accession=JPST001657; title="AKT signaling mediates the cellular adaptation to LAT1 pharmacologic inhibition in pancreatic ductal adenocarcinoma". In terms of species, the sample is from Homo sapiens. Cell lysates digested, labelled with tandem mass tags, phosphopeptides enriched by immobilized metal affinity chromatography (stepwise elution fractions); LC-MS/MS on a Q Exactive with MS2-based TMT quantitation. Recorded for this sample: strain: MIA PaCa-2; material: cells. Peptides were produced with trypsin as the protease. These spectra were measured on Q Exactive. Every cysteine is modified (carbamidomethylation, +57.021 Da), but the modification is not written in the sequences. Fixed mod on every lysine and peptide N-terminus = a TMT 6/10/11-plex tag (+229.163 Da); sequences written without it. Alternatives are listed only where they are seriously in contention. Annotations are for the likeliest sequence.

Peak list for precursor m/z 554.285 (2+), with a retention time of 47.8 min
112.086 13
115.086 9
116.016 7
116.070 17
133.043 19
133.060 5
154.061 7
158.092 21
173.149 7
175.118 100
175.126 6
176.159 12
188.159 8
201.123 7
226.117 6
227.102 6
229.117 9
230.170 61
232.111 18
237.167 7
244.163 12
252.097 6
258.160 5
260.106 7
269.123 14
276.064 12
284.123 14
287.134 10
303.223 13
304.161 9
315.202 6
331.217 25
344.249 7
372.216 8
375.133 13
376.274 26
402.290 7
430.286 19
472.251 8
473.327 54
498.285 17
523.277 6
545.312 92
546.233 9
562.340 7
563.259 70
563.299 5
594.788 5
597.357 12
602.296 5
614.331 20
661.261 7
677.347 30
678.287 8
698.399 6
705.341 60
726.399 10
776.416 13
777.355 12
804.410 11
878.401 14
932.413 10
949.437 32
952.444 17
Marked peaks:
| m/z | ion |
|---|---|
| 175.12 | y1 |
| 304.16 | y2 |
| 563.26 | y4 |
| 678.29 | y5 |
| 777.36 | y6 |
| 331.22 | b1 |
| 430.29 | b2 |
| 545.31 | b3 |
| 705.34 | b4 |
| 804.41 | b5 |
| 158.09 | y1-NH3 |
| 287.13 | y2-NH3 |
| 546.23 | y4-NH3 |
| 661.26 | y5-NH3 |
| 303.22 | a1 |
| 402.29 | a2 |
| 677.35 | a4 |
| 776.42 | a5 |
| 201.12 | internal VE-CO |
| 229.12 | internal VE |
| 232.11 | internal CV-CO |
| 260.11 | internal CV |
| 276.06 | internal DC |
| 375.13 | internal VDC |
| 112.09 | imm R-NH3 |
| 133.04 | imm C(cam) |
| 230.17 | intact tag |
Peptide: TVDCVER
Match confidence: 99%
Mods: only the fixed ones
Molecular formula: C42[13C]4H79N12[15N]O16S
Calculated monoisotopic mass: 1106.5593 Da
Explained intensity: 61%
Backbone bonds with an ion: 6 of 6
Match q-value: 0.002
Protein: Pleckstrin homology-like domain family A member 1 (PHLDA1, Q8WV24)
Species: Homo sapiens
Measured neutral mass: 1106.555 Da